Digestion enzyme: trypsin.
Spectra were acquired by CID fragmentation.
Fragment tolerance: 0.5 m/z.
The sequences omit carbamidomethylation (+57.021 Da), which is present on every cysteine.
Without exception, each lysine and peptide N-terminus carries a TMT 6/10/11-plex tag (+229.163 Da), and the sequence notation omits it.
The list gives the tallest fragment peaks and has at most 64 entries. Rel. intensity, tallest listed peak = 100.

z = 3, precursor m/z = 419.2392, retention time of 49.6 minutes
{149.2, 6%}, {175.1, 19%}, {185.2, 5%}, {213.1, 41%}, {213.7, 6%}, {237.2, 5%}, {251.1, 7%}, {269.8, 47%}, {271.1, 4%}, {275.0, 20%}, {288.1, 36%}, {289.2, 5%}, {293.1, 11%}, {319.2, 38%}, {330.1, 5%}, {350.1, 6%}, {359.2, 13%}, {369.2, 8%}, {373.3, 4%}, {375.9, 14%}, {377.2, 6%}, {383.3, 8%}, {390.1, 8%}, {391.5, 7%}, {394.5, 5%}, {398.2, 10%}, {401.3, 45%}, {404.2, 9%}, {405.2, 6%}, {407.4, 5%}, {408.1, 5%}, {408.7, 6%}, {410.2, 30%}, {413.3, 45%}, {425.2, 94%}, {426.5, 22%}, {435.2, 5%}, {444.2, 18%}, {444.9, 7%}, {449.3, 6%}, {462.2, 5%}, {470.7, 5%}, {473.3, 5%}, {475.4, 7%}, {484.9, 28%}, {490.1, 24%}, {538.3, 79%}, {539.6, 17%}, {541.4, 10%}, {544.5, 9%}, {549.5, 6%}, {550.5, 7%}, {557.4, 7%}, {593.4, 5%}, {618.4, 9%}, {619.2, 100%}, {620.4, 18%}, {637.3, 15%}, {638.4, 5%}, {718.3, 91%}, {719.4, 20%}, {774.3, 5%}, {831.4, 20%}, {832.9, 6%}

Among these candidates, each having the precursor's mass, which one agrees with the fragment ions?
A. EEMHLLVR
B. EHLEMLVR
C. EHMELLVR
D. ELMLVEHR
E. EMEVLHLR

Result: E, EMEVLHLR.

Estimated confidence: confident
What each peak is: y1 175.1; y5^3+ or y3^2+ 213.1; y4^2+ 269.8; y2-NH3 271.1; y2 288.1; y5^2+ 319.2; b1 359.2; precursor-H2O^3+ 413.3; y3 425.2; y7^2+ 449.3; a2 462.2; b6^2+ 484.9; b2 490.1; y4 538.3; b7^2+ 541.4; b3 619.2; b3 13C 620.4; y5 637.3; y5 13C 638.4; b4 718.3; b4 13C 719.4; b5 831.4